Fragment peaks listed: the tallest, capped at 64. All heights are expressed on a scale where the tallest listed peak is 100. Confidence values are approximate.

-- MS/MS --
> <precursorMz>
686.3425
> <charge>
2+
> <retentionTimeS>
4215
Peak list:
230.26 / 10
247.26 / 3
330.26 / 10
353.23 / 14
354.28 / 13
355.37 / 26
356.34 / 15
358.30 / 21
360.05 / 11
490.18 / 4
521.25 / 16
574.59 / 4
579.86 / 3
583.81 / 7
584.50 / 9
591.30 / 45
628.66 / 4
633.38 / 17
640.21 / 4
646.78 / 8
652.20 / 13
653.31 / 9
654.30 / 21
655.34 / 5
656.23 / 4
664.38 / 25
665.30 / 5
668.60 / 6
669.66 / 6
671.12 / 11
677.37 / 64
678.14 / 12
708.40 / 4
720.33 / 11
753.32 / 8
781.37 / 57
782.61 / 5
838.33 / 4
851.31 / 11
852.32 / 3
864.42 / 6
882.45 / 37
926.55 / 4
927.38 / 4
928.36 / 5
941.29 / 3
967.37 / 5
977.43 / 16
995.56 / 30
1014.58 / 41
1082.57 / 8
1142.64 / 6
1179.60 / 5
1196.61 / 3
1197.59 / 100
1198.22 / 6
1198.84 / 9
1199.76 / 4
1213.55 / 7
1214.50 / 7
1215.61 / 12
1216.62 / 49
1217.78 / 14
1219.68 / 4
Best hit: (tmt)-QYMETISDR (prob. 0.99)
Modifications: a TMT 6/10/11-plex tag on the N-terminus
Formula: C55[13C]4H95N14[15N]O20S
Calculated mass: 1370.6703 Da
Peptide ends: one end was not made by the enzyme
Order not shown by the fragments: none
Fragment ions:
1197.59,b8+
677.37,parent-H2O++
781.37,b4+
591.30,y5+
1014.58,y8+
882.45,b5+
995.56,b6+
358.30,b1+
521.25,b2+
977.43,b6-H2O+
652.20,b3+
851.31,y7+
720.33,y6+
330.26,a1+
1082.57,b7+
864.42,b5-H2O+
1179.60,b8-H2O+
490.18,y4+
852.32,y7+ 13C

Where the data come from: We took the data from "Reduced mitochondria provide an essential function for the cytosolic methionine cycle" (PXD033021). organism=Paratrimastix pyriformis. Differential centrifugation fractions (9 pellets plus cytosol); SP3 trypsin digestion; TMT10plex labelling; pooled and high-pH reversed-phase fractionated into 8 fractions; nanoLC on 50 cm EASY-Spray column, Orbitrap Fusion SPS-MS3. Experimental condition: material: cells; tmt channels: differential centrifugation subcellular fractions (LOPIT). Protease used: trypsin. Acquired on Orbitrap Fusion with CID. Fragments were measured at unit resolution, so match them within 0.5 m/z.